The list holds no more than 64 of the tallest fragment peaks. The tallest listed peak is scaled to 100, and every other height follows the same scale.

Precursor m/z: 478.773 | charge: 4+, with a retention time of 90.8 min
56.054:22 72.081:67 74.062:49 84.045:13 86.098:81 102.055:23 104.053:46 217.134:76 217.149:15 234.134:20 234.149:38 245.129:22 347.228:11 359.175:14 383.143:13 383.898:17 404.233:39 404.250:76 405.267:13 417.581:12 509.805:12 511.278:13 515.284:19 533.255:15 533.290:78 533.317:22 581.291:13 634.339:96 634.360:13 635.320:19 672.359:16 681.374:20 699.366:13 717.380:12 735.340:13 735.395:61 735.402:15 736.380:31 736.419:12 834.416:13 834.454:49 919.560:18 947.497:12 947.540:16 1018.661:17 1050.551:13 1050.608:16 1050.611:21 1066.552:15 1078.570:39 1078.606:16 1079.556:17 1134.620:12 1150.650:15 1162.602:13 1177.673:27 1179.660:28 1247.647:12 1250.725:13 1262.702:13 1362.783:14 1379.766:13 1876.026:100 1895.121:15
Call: MLNMHKPLIVTTEGLSK (prob. 99%)
Calculated mass: 1911.0322 Da | Matched intensity: 59% | Cleavages seen: 11 of 16 | Protein match: Iron-containing alcohol dehydrogenase (Lreu_0030, A5VHI2) | Position in protein: 29-45
Identified fragments: 74.062: y1^2+, 234.149: y2, 347.228: y3, 404.250: y4, 533.290: y5, 634.339: y6, 735.395: y7, 834.454: y8, 947.540: y9, 245.129: b2, 359.175: b3, 1078.606: b9, 1177.673: b10, 1379.766: b12, 515.284: y5-18, 717.380: y7-18, 634.360: y12-18^2+, 834.416: b7-18, 947.497: b8-18, 681.374: b12-18^2+, 217.134: a2, 1050.608: a9, 383.143: internal NMH, 72.081: Imm-V, 84.045: Imm-E-18, 86.098: Imm-L/I, 102.055: Imm-E, 104.053: Imm-M

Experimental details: Recorded for this sample: organism: Lactobacillus reuteri; strain: ATCC 23272; material: cell pellet; time: 60 h growth; medium: MRS broth, anaerobic. enzyme=trypsin. The mass spectrometer was TripleTOF 5600.